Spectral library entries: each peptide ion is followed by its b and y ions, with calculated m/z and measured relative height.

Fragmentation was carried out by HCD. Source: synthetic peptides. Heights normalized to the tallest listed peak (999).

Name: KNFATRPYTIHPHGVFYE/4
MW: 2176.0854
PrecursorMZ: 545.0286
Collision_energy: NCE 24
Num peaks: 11
148.060 330 y1
311.124 130 y2
521.944 10 b13 3+
540.951 50 b14 3+
573.974 270 b15 3+
622.997 999 b16 3+
665.357 40 b11 2+
677.351 300 b17 3+
782.413 20 b13 2+
860.458 20 b15 2+
933.992 60 b16 2+

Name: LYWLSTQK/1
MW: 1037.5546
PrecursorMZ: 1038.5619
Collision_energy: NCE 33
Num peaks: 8
147.113 100 y1
275.171 140 y2
277.155 220 b2
376.219 240 y3
463.234 999 b3
576.318 330 b4
762.414 280 y6
925.478 90 y7

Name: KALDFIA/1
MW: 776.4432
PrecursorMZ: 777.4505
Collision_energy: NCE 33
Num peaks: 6
200.139 170 b2
203.139 60 y2
313.223 619 b3
428.250 869 b4
575.319 999 b5
688.403 679 b6

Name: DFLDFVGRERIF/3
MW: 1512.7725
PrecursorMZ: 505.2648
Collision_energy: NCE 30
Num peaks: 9
166.086 20 y1
263.103 120 b2
376.187 20 b3
389.222 10 y6 2+
438.756 40 y7 2+
512.290 250 y8 2+
569.804 559 y9 2+
626.346 999 y10 2+
699.880 20 y11 2+

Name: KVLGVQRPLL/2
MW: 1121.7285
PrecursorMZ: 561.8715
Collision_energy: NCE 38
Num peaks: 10
228.171 60 b2
341.255 40 b3
342.239 60 y3
498.340 40 y4
626.398 110 y5
725.467 70 y6
782.488 609 y7
878.557 20 b8
895.572 999 y8
994.641 350 y9

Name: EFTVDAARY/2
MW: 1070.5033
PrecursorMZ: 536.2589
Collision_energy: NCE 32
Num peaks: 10
182.081 30 y1
277.118 90 b2
338.182 30 y2
378.166 30 b3
409.219 100 y3
480.257 370 y4
595.283 999 y5
694.352 370 y6
795.400 559 y7
942.468 30 y8

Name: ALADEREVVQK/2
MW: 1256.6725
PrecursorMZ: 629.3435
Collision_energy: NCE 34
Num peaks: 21
147.113 400 y1
185.128 490 b2
256.166 60 b3
275.171 230 y2
371.193 20 b4
374.240 130 y3
442.727 70 b8 2+
444.251 260 y7 2+
473.308 30 y4
501.764 20 y8 2+
537.283 140 y9 2+
593.825 120 y10 2+
656.336 20 b6
758.452 70 y6
785.379 290 b7
884.447 569 b8
887.495 210 y7
983.516 999 b9
1002.521 150 y8
1073.559 480 y9
1111.574 420 b10

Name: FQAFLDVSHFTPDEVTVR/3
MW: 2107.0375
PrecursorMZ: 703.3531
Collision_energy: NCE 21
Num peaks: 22
276.134 679 b2
347.171 180 b3
408.217 80 y7 2+
494.240 30 b4
523.259 20 b9 2+
596.793 20 b10 2+
600.804 20 y10 2+
603.346 20 y5
607.324 20 b5
644.320 30 y11 2+
647.317 100 b11 2+
693.854 60 y12 2+
722.351 10 b6
751.368 100 y13 2+
807.910 150 y14 2+
815.426 110 y7
881.444 260 y15 2+
908.451 20 b8
916.473 30 y8
916.963 999 y16 2+
980.992 20 y17 2+
1063.542 20 y9

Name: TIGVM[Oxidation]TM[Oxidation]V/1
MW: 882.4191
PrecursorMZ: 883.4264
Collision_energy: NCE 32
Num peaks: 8
215.139 410 b2
265.122 979 y2
272.160 809 b3
366.169 999 y3
371.229 529 b4
513.205 909 y4
518.264 290 b5
669.295 110 y6

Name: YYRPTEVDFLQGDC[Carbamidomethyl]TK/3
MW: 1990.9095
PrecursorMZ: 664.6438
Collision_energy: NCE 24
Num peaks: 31
147.113 50 y1
248.160 50 y2
327.134 10 b2
354.653 130 y6 2+
405.693 60 b6 2+
408.191 100 y3
411.195 110 y7 2+
455.227 50 b7 2+
483.235 70 b3
484.729 70 y8 2+
512.740 330 b8 2+
523.218 80 y4
542.242 40 y9 2+
580.240 979 y5
586.275 430 b9 2+
591.777 10 y10 2+
642.817 230 b10 2+
681.336 20 b5
706.846 40 b11 2+
708.298 999 y6
735.357 20 b12 2+
755.348 10 y13 2+
810.378 220 b6
821.382 370 y7
833.399 30 y14 2+
909.446 130 b7
968.451 120 y8
1024.473 599 b8
1083.478 90 y9
1171.542 569 b9
1284.626 160 b10

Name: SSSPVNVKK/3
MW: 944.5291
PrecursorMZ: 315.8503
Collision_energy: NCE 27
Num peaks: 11
147.113 200 y1
175.071 280 b2
275.208 120 y2
294.197 40 y5 2+
342.724 999 y6 2+
359.156 30 b4
374.276 90 y3
386.240 290 y7 2+
488.319 420 y4
587.388 340 y5
684.440 360 y6

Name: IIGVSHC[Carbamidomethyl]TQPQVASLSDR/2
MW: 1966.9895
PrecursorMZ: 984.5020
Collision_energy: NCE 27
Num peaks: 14
175.119 143 y1
607.356 143 b6
648.331 143 y6
749.857 571 y13 2+
767.387 143 b7
793.373 428 y14 2+
871.418 856 y16 2+
927.960 285 y17 2+
972.511 999 y9
996.493 571 b9
1201.617 428 y11
1361.648 428 y12
1498.707 285 y13
1585.739 285 y14